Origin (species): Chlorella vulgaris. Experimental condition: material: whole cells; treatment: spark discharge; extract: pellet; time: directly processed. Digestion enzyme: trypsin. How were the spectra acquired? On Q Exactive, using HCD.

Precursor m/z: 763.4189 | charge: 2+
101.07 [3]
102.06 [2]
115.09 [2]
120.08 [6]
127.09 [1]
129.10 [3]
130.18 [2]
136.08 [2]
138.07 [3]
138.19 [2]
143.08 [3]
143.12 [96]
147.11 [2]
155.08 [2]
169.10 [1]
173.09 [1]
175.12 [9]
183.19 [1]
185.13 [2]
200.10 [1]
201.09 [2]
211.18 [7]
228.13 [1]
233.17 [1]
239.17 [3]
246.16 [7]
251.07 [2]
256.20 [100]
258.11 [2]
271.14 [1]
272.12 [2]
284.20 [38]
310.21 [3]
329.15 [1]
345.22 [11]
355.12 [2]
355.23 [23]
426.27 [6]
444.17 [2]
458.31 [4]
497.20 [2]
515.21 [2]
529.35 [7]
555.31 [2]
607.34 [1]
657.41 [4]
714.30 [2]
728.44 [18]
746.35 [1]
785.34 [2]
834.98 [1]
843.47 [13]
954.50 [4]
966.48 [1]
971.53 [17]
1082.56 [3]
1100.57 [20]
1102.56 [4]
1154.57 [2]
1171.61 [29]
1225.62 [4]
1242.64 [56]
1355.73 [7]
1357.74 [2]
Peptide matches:
#1 [Carbamidomethyl]-LLAAEQDAQAIVAR [fair, 80%]
#2 another sequence or form [speculative, 20%]
Observed mass: 1524.823 Da
Fragment assignments: a2+ 256.20, a1+ 143.12, y12+ 1242.64, b2+ 284.20, y11+ 1171.61, b3+ 355.23, y10+ 1100.57, y7+ 728.44, y9+ 971.53, y8+ 843.47, y3+ 345.22, y1+ 175.12, y13+ 1355.73, y5+ 529.35, y2+ 246.16, b4+ 426.27, y4+ 458.31, y6+ 657.41, y9-NH3+ 954.50, y12-NH3+ 1225.62, internal AA 143.08, Q immonium 101.07, y10-H2O+ 1082.56, internal AE 201.09, E immonium 102.06, internal LA 185.13, b5+ 555.31, internal EQ 258.11, internal AA-CO 115.09, internal AAE 272.12, internal AEQD 444.17, y11-NH3+ 1154.57, internal AQA 271.14, internal AEQ 329.15, internal AE-CO 173.09, internal AQ 200.10